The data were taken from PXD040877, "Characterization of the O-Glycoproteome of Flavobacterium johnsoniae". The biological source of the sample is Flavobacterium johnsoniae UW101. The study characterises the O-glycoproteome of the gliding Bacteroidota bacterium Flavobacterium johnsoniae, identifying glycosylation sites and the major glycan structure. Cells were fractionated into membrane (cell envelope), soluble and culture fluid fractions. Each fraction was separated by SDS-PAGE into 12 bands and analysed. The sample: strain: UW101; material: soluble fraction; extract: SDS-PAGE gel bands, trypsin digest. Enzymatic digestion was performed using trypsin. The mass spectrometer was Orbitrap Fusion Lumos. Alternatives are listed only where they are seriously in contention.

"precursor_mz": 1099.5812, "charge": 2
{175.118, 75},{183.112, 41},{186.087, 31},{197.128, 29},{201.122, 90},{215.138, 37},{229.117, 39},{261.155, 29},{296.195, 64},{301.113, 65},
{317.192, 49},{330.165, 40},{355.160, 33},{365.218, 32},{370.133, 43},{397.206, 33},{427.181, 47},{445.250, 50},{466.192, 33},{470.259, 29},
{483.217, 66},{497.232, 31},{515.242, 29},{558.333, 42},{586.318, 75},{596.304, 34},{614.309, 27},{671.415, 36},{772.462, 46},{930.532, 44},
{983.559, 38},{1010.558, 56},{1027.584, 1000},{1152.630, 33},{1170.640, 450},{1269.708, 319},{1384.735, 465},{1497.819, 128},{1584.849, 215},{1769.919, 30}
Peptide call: VTIDGQSIDVE(me)PGTTILQAAR, fairly high
Modifications: methylation on E11
Monoisotopic mass: 2197.1590 Da
Precursor mass error: -5.1 ppm
Explained intensity: 91%
Measured neutral mass: 2197.148 Da
Residues the ladder does not order: V1-T2, I3-D4, G5-Q6, G13-T14
Ions assigned: 175.118 -> y1; 183.112 -> b2-H2O; 186.087 -> int(GQ); 197.128 -> int(TI-H2O); 201.122 -> b2; 215.138 -> int(TI); 229.117 -> int(ID); 296.195 -> b3-H2O; 301.113 -> int(DGQ); 317.192 -> y3; 330.165 -> int(TID); 397.206 -> int(VE(me)PG); 445.250 -> y4; 470.259 -> int(PGTTI); 558.333 -> y5; 586.318 -> a6; 596.304 -> b6-H2O; 614.309 -> b6; 671.415 -> y6; 772.462 -> y7; 930.532 -> y9; 1010.558 -> y10-NH3; 1027.584 -> y10; 1152.630 -> y11-H2O; 1170.640 -> y11; 1269.708 -> y12; 1384.735 -> y13; 1497.819 -> y14; 1584.849 -> y15; 1769.919 -> y17